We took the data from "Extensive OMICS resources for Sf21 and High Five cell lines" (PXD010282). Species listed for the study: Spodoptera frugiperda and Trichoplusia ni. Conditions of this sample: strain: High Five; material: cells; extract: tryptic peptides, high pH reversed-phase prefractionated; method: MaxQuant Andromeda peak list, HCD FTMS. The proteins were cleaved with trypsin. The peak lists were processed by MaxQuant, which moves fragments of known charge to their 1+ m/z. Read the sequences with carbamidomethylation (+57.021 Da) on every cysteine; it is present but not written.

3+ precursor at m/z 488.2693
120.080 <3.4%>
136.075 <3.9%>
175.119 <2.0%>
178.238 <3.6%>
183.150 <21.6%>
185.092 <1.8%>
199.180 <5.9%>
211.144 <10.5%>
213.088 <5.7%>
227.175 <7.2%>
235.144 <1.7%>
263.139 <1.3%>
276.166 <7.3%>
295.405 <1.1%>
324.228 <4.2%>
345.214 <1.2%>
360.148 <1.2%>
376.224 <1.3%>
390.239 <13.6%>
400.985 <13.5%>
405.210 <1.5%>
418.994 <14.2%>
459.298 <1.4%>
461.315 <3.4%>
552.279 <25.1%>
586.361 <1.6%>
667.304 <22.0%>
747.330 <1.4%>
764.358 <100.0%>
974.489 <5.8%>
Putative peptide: LIYVPLPDFETR
P(correct): 0.99
Not ruled out: none found
PTMs: none; Chemical formula: C70H107N15O19; Share of listed intensity explained: 85%; Backbone bonds with an ion: 10 of 11; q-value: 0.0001; Measured neutral mass: 1461.786 Da; Residues whose order the peaks leave open: none
Marked peaks: 120.080 Imm-F; 136.075 Imm-Y; 175.119 y1; 183.150 int PL-CO; 185.092 int PD-CO; 199.180 a2; 211.144 int PL; 213.088 int PD; 227.175 b2; 235.144 int YV-CO; 263.139 int YV; 276.166 y2; 376.224 int IYV; 390.239 b3; 405.210 y3; 552.279 y4; 586.361 b5; 667.304 y5; 747.330 y6-NH3; 764.358 y6; 974.489 y8